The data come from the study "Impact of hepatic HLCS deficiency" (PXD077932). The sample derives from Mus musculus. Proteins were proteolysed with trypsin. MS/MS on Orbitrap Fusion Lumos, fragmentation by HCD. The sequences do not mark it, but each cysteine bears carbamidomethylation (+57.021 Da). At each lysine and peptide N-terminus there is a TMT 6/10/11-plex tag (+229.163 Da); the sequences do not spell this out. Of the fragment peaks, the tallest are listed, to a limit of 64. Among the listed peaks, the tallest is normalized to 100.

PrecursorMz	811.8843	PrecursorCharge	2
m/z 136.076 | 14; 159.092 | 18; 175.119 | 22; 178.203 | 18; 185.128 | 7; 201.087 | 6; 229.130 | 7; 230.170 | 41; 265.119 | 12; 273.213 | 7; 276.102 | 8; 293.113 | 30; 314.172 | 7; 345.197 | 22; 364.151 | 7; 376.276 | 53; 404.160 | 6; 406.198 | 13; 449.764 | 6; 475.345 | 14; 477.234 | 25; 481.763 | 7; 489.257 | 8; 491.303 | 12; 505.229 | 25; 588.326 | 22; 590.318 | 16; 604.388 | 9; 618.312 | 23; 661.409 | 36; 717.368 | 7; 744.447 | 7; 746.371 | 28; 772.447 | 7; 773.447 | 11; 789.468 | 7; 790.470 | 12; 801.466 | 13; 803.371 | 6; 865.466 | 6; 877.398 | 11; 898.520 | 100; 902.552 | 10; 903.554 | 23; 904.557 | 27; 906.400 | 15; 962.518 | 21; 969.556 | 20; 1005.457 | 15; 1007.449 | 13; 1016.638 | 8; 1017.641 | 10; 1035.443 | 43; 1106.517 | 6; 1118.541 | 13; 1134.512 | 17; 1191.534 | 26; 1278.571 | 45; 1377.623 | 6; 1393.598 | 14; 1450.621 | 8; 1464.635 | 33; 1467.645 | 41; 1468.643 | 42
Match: DCIQCEVGWAR (99%)
Chemical formula: C65[13C]4H108N19[15N]O21S2; Theoretical neutral mass: 1621.7544 Da; Matched intensity: 41%; Bond coverage: 10 of 10; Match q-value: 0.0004; Species: Mus musculus
Labelled peaks: 159.092 -> imm(W); 175.119 -> y1; 229.130 -> y2-NH3; 230.170 -> cleaved tag; 345.197 -> b1; 477.234 -> a2; 489.257 -> y4; 505.229 -> b2; 588.326 -> y5; 590.318 -> a3; 618.312 -> b3; 717.368 -> y6; 746.371 -> b4; 803.371 -> p-NH3^2; 877.398 -> y7; 906.400 -> b5; 1005.457 -> y8; 1007.449 -> a6; 1035.443 -> b6; 1106.517 -> a7; 1118.541 -> y9; 1134.512 -> b7; 1191.534 -> b8; 1278.571 -> y10; 1377.623 -> b9